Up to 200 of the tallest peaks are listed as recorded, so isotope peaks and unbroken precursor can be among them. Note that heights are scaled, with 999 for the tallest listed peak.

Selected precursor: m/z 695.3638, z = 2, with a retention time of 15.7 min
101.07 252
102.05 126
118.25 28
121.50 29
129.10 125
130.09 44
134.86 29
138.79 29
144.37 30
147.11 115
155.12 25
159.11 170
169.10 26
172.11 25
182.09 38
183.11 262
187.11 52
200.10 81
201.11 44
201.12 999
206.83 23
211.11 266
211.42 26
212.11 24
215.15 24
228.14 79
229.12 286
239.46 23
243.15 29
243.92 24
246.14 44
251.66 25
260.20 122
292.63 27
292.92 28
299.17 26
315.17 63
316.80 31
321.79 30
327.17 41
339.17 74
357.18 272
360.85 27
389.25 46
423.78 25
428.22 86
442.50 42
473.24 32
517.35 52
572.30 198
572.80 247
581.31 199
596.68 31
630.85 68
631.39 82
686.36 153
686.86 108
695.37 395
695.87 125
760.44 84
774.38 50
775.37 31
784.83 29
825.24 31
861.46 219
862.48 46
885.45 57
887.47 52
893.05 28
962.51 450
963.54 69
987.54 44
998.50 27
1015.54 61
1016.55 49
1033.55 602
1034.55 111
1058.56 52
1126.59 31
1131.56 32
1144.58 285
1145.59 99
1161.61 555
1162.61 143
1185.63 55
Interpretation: (ac)-SVQATTENKELK (prob. 99%)
Modifications: acetylation on the N-terminus; Chemical formula: C58H100N16O23; Calculated monoisotopic mass: 1388.7147 Da; Share of listed intensity explained: 78%; Source protein: Delta(3,5)-Delta(2,4)-dienoyl-CoA isomerase, mitochondrial (ECH1, Q13011); Taxon: Homo sapiens; Neutral mass: 1388.713 Da; Stretches of unproven order: T6-E7, N8-K9
Labelled peaks: 201.12 a2, 1033.55 y9, 1161.61 y10, 962.51 y8, 695.37 precursor^2, 229.12 b2, 1144.58 y10-NH3, 357.18 b3, 211.11 b2-H2O, 101.07 imm(Q), 572.80 y10-NH3^2, 861.46 y7, 581.31 y10^2, 572.30 y10-H2O^2, 686.36 precursor-H2O^2, 1162.61 y10 isotope, 102.05 a1, 695.87 precursor^2 isotope, 129.10 y1-H2O, 260.20 y2, 147.11 y1, 1034.55 y9 isotope, 686.86 precursor-H2O^2 isotope, 1145.59 y10-NH3 isotope, 428.22 b4, 631.39 y5, 200.10 QA internal, 228.14 VQ internal, 339.17 b3-H2O, 630.85 y11^2, 1015.54 y9-H2O, 1016.55 y9-H2O isotope, 389.25 y3, 130.09 y1-NH3, 473.24 TENK internal, 243.15 NK internal, 299.17 VQA internal, 172.11 QA-CO internal, 215.15 NK-CO internal, 212.11 b2-H2O isotope

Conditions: This sample is of Homo sapiens origin. Proteolysis was carried out with trypsin. Fragment ions were generated by HCD.